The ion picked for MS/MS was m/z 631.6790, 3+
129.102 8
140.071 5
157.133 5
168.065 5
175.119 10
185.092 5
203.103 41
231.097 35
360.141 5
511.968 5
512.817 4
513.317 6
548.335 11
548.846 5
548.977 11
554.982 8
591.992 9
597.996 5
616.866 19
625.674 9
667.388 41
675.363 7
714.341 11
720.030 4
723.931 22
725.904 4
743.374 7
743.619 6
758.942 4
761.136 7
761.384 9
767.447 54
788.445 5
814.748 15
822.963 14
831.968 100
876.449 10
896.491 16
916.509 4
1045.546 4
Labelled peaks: 175.119 is y1, 203.103 is a2, 231.097 is b2, 360.141 is b3, 511.968 is y13³⁺, 512.817 is y8²⁺, 513.317 is y4, 548.335 is y9²⁺, 554.982 is y14³⁺, 597.996 is y15³⁺, 616.866 is y10²⁺, 625.674 is precursor-H2O³⁺, 667.388 is y11²⁺, 723.931 is y12²⁺, 767.447 is y13²⁺, 822.963 is y14-H2O²⁺, 831.968 is y14²⁺, 896.491 is y15²⁺
Top hit: TEESLTHAIERIPQLR (firm)
Formula: C81H137N25O27
Monoisotopic mass: 1892.0116 Da
Precursor mass error: +1.9 ppm
Explained intensity: 73%
Cleavages seen: 10 of 15
Species: Akkermansia muciniphila
Precursor neutral mass: 1892.015 Da
Order not shown by the fragments: I9-I12, P13-L15
Probably co-isolated: AFEQLNMGVVR, charge 2, m/z 632.33; its peaks: 675.363 is y6, 788.445 is y7, 916.509 is y8, 1045.546 is y9

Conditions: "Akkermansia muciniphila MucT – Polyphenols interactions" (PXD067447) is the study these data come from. The sample material stems from Akkermansia muciniphila ATCC BAA-835. Sample conditions: strain: MucT (ATCC BAA-835); material: cells; medium: basal medium; treatment: vehicle control; time: 12 h. Digested with trypsin. Fragmentation was carried out by HCD, with Orbitrap Exploris 480 as the instrument.